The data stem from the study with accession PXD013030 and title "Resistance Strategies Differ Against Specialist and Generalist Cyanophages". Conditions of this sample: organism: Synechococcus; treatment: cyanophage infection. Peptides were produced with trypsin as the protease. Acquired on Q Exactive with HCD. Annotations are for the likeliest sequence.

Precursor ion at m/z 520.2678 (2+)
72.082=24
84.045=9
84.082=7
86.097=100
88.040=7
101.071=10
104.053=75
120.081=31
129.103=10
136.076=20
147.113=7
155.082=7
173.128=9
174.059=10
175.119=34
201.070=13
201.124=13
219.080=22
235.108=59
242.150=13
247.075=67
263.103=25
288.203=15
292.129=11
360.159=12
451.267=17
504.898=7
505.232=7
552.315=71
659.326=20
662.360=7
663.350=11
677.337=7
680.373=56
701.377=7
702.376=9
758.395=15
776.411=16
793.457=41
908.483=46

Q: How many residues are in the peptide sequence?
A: 8 amino acid residues.

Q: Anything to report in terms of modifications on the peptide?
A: No modification to report.

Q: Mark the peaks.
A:
m/z 84.045: imm Q-NH3
m/z 86.097: imm L/I
m/z 88.040: imm D
m/z 101.071: imm Q
m/z 104.053: imm M
m/z 136.076: imm Y
m/z 175.119: y1
m/z 219.080: a2
m/z 242.150: internal LQ
m/z 247.075: b2
m/z 288.203: y2
m/z 360.159: b3
m/z 451.267: y3
m/z 552.315: y4
m/z 662.360: y5-H2O
m/z 663.350: y5-NH3
m/z 680.373: y5
m/z 793.457: y6
m/z 908.483: y7

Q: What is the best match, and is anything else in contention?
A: MDLQTYIR
Probability correct: 99%

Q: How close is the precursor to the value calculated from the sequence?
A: The expected m/z is 520.2657, making the error +4.1 ppm.

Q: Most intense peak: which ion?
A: m/z 86.097 is due to imm L/I, that is, the immonium ion of leucine or isoleucine.